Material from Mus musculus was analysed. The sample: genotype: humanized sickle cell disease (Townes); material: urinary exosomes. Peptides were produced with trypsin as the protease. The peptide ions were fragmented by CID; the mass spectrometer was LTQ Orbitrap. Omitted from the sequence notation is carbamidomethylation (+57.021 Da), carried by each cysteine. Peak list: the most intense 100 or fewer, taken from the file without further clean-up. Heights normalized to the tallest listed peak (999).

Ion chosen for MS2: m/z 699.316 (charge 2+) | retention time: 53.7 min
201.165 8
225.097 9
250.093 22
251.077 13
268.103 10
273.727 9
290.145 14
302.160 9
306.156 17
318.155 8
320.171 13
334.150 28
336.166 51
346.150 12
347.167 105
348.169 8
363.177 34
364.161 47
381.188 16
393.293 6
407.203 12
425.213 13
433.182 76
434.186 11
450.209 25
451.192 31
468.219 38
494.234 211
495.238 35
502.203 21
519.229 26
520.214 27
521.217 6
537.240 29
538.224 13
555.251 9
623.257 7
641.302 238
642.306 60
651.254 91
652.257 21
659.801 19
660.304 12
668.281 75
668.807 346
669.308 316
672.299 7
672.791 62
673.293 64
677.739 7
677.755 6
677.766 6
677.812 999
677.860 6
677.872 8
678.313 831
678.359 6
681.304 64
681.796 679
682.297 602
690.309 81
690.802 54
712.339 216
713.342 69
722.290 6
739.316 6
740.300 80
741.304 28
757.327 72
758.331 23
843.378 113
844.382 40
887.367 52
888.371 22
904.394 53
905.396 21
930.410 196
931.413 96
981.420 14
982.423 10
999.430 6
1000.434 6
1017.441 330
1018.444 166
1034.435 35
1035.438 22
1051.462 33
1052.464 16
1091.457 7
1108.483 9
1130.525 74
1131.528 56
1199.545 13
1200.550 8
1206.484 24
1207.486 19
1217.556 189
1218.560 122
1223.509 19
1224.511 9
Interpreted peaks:
290.15	y2
347.17	y3
494.23	y4
641.30	y5
712.34	y6
843.38	y7
930.41	y8
1017.44	y9
1130.53	y10
1217.56	y11
268.10	b2
381.19	b3
468.22	b4
555.25	b5
757.33	b7
904.39	b8
1051.46	b9
1108.48	b10
1223.51	b11
999.43	y9-H2O
1199.55	y11-H2O
250.09	b2-H2O
363.18	b3-H2O
450.21	b4-H2O
537.24	b5-H2O
668.28	b6-H2O
739.32	b7-H2O
690.31	p-H2O++
690.80	p-NH3++
348.17	y3 13C
495.24	y4 13C
642.31	y5 13C
713.34	y6 13C
758.33	b7 13C
844.38	y7 13C
905.40	b8 13C
931.41	y8 13C
1000.43	y9-H2O 13C
1018.44	y9 13C
1052.46	b9 13C
1131.53	y10 13C
1200.55	y11-H2O 13C
1218.56	y11 13C
1224.51	b11 13C
Likeliest peptide: (+43.01)-HSLSSMAFFGDR
ID confidence: 90%
Modified residues: carbamylation on the N-terminus; Elemental formula: C60H88N18O19S; Share of listed intensity explained: 38%; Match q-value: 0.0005; Source protein: Pro-epidermal growth factor (Egf, P01132); Protein positions: 253-264; Observed mass: 1396.617 Da